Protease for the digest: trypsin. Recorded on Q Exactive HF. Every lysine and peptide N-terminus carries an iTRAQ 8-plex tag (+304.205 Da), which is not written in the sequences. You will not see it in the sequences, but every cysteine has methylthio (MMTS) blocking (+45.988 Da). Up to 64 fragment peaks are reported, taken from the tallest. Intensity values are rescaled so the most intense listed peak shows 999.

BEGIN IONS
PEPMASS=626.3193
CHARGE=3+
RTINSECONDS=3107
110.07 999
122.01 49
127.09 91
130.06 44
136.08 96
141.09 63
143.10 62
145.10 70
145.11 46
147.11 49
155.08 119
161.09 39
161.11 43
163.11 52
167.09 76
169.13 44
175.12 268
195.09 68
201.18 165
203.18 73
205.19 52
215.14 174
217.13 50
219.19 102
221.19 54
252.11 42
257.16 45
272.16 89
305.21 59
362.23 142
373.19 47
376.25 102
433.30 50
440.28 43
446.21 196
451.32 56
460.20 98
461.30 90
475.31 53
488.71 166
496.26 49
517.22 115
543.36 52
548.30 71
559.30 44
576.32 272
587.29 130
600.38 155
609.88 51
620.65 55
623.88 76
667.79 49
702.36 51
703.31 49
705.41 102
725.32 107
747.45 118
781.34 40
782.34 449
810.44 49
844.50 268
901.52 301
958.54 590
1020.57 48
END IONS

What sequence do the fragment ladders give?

A precursor at m/z 626.3193 with charge 3+ means a neutral mass of 1875.936 Da.

y series, read from the C-terminus, starting from water plus a proton (19.018):
y1 175.12: +156.10 = R
y(n) 543.36: +368.24 = unidentified residues
y(n) 600.38: +57.02 = G
y(n) 747.45: +147.07 = F
y(n) 844.50: +97.05 = P
y(n) 901.52: +57.02 = G
y(n) 958.54: +57.02 = G
Remaining mass between the last y ion and MH+: 918.40 = unidentified residues

b fragments, read from the N-terminus, starting with one proton (1.007):
b1 362.23: +361.22 = G with the terminal +304.21
b2 461.30: +99.07 = V
b3 576.32: +115.02 = D
b4 725.32: +149.00 = C(+45.99)
b5 782.34: +57.02 = G

From b 782.34, y 958.54 and the neutral mass: 137.07 = H

These steps get as far as GVDCGHGGPFG<gap 368.24>R, leaving the gaps open.

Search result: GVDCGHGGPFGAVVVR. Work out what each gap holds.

The gap of 368.24 is AVVV, calculated 368.242.
The peptide's calculated mass is 1875.939 Da.

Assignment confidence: 99%
Assignments: imm H 110.07, internal GP-28 127.09, internal GP 155.08, internal GH-28 167.09, y1 175.12, internal GH 195.09, internal GHG 252.11, y2-17 257.16, b1 362.23, internal PFGA 373.19, a2 433.30, b6^2 460.20, b2 461.30, b7^2 488.71, b8^2 517.22, y5 543.36, y11^2 548.30, b3 576.32, y6 600.38, precursor-17^3 620.65, b11^2 667.79, b12^2 703.31, b4 725.32, y7 747.45, b5 782.34, y8 844.50, y9 901.52, y10 958.54